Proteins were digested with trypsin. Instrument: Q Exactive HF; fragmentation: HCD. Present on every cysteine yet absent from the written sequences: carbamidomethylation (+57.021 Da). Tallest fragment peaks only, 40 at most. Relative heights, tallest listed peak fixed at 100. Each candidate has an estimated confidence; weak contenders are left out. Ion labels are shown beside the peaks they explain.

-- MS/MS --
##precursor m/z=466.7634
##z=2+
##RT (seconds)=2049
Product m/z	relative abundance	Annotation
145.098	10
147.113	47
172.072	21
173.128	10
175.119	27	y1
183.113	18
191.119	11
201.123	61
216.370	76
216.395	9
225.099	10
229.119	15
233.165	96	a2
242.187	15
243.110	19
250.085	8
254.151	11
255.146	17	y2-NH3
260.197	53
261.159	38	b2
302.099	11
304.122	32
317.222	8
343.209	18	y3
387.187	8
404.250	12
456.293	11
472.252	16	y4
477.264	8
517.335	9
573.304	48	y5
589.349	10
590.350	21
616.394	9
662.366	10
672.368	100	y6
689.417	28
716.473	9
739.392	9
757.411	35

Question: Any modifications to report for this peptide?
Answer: No, nothing to report.

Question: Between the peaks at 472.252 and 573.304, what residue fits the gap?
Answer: Subtraction gives 101.052, which matches the residue mass of threonine (T) (101.048).

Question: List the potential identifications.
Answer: FIVTEAPR 99%

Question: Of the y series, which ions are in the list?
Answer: y1, y3, y4, y5 and y6.

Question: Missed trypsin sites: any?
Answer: No missed sites.

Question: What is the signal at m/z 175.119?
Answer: m/z 175.119 is identified as y1, representing the last residue (R), charge 1+.